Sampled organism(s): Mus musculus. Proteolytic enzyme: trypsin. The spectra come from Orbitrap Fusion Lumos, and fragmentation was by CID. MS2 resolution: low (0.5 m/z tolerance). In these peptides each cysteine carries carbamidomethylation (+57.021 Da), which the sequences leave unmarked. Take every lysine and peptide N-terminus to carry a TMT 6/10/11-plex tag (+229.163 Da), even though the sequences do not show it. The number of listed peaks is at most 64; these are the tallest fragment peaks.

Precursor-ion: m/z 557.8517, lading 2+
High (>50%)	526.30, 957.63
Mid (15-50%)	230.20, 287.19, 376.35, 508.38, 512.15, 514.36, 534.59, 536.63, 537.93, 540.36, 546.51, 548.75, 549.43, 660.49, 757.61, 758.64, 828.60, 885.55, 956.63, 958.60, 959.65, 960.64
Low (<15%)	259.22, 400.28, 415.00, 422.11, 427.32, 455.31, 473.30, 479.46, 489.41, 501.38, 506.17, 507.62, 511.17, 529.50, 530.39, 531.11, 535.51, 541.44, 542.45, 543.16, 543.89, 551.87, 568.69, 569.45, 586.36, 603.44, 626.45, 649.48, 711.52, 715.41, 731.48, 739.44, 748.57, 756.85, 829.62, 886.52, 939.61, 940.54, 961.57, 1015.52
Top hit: GPAGNLK (almost certain)
Modifications: only the fixed ones
Calculated mass: 1113.6912 Da
Error: -2.1 ppm
Explained intensity: 20%
Bond coverage: 6 of 6
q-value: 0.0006
Source protein: Ubiquitin carboxyl-terminal hydrolase 47 (Usp47, Q8BY87)
Protein positions: 861-867
Precursor neutral mass: 1113.689 Da
Annotated peaks: 259.22 a1, 287.19 b1, 376.35 y1, 415.00 y6(2+), 427.32 a3, 455.31 b3, 489.41 y2, 548.75 precursor-18(2+), 586.36 y3-17, 603.44 y3, 626.45 b5, 660.49 y4, 711.52 a6, 731.48 y5, 739.44 b6, 828.60 y6, 829.62 y6 iso1